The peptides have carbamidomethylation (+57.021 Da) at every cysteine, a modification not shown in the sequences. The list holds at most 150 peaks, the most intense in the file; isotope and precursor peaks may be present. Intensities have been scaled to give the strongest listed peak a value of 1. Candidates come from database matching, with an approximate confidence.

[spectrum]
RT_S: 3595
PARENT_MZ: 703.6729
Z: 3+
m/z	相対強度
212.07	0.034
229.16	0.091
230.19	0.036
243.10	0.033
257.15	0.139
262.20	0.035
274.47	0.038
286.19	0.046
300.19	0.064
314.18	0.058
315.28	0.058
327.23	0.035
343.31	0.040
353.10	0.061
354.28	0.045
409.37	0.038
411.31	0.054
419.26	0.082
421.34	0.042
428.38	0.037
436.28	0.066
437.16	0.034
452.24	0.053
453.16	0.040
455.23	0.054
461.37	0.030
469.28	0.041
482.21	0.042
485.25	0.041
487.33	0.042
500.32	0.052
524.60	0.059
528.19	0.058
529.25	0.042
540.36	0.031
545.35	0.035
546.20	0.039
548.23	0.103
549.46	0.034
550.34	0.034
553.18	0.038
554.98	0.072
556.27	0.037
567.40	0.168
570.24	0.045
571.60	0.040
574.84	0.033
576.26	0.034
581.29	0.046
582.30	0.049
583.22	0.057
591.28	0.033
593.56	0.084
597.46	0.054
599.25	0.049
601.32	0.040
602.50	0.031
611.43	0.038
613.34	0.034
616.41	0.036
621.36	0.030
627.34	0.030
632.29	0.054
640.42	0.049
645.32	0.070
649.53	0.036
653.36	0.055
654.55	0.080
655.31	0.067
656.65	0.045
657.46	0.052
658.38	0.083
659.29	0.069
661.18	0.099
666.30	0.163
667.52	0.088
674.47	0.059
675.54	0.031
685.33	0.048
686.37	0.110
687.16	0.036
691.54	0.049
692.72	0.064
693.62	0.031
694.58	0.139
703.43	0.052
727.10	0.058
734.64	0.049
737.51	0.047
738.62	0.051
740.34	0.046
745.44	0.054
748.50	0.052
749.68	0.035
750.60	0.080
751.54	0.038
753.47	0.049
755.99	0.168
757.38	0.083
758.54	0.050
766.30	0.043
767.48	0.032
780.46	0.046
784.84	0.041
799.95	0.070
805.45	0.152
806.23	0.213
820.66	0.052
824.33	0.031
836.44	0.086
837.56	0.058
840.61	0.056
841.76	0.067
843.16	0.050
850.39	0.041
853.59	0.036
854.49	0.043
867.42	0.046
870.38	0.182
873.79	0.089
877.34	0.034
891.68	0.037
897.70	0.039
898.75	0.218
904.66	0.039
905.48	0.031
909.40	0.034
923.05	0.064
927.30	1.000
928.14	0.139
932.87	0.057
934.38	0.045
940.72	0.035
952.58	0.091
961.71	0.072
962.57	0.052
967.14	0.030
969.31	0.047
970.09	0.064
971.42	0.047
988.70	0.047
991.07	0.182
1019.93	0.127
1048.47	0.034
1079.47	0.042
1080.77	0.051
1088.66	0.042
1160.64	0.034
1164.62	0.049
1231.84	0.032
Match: AGGAGGEVGVFTWWADGSEKK, 99%
Modified residues: none
Chemical formula: C95H137N25O30
Theoretical neutral mass: 2107.9963 Da
Cleavages seen: 8 of 20
Ion assignments: y5 = 548.23; y13++ = 755.99; y14++ = 805.45; y15++ = 870.38; y16++ = 898.75; y17++ = 927.30; y19++ = 991.07; y19+++ = 661.18; y20++ = 1019.93; b4 = 257.15; b5 = 314.18; b8 = 599.25; a4 = 229.16

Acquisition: The sample derives from Cutibacterium granulosum DSM 20700. Proteolytic enzyme: trypsin. Run on Orbitrap Fusion Lumos, fragmented with CID. Low-resolution MS/MS; allow 0.5 m/z on fragment masses.